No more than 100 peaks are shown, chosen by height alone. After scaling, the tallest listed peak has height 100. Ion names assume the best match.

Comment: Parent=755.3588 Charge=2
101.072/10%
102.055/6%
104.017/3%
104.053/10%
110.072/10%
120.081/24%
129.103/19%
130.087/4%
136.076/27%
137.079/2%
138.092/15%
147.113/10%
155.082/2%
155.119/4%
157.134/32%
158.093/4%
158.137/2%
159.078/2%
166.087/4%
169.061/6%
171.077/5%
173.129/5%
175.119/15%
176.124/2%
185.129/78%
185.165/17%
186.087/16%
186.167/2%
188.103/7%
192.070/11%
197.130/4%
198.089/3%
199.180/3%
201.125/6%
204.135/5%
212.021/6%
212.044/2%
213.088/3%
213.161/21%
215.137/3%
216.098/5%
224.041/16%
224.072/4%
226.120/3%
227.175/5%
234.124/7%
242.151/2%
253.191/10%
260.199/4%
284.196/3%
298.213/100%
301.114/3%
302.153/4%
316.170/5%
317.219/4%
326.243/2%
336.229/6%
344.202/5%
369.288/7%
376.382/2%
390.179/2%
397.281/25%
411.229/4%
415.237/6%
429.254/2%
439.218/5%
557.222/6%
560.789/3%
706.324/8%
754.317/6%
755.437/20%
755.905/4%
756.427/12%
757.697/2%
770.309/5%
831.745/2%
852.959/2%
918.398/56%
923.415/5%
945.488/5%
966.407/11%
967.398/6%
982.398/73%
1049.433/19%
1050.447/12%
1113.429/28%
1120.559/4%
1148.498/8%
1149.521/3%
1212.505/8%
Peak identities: 102.06 imm. E, 104.05 imm. M, 157.13 a2, 158.09 y1-NH3, 158.14 a2 iso1, 175.12 y1, 176.12 y1 iso1, 185.13 b2, 185.17 internal LV-CO, 186.17 internal LV-CO iso1, 199.18 internal IL-CO, 213.09 internal PD, 213.16 internal LV, 227.18 internal IL, 298.21 b3, 326.24 internal ILV, 344.20 internal LVM, 369.29 a4, 397.28 b4, 557.22 y9++, 706.32 y6-CH4SO, 918.40 y8-CH4SO, 982.40 y8, 1049.43 y9-CH4SO, 1113.43 y9, 1212.51 y10
Candidates, best first:
1. AILVMPDTM[+15.9949]SMER (moderate, 65%)
2. AILVMPDTMSM[+15.9949]ER (very low, 35%)
Taxon: Bacillus subtilis
Precursor neutral mass: 1508.703 Da

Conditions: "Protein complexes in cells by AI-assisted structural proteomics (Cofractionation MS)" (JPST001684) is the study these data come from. Organism(s): Bacillus subtilis subsp. subtilis str. 168. Recorded for this sample: strain: 168. The digest was prepared with trypsin. Instrument | Q Exactive.